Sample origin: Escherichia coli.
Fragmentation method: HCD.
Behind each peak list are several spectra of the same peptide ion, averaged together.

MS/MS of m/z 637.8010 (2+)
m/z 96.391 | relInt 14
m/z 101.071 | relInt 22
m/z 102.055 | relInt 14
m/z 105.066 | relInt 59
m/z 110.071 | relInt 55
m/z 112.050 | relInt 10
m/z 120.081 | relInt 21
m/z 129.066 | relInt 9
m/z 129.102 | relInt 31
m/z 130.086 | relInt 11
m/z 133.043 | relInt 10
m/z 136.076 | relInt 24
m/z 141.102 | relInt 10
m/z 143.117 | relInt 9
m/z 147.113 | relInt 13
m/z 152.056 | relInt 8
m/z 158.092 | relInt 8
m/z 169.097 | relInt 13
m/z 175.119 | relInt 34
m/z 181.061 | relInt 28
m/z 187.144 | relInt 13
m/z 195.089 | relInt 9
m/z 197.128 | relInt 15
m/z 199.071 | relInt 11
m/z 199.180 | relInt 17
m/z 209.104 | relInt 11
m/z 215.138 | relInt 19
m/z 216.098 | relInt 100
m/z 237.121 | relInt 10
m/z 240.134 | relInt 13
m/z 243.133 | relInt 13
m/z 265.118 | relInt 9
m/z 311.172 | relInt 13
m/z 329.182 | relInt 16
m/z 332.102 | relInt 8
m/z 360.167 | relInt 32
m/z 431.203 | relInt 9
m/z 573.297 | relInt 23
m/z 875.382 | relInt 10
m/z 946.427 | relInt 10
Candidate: SQLAC(cam)GNLAHGF (probable, 90%)
Elemental formula: C54H83N17O17S
Backbone bonds with an ion: 5 of 11
Protein: Phosphogluconate dehydratase (edd, P0ADF6)
Location: 38-49
Organism: Escherichia coli
Order not shown by the fragments: S1-Q2, C5-L8, H10-F12
Assignments: 360.167 -> y3+, 431.203 -> y4+, 875.382 -> y8+, 946.427 -> y9+, 216.098 -> b2+, 329.182 -> b3+, 199.071 -> b2-NH3+, 311.172 -> b3-H2O+, 332.102 -> int C(cam)GN, 101.071 -> immonium Q, 110.071 -> immonium H, 120.081 -> immonium F, 133.043 -> immonium C(cam)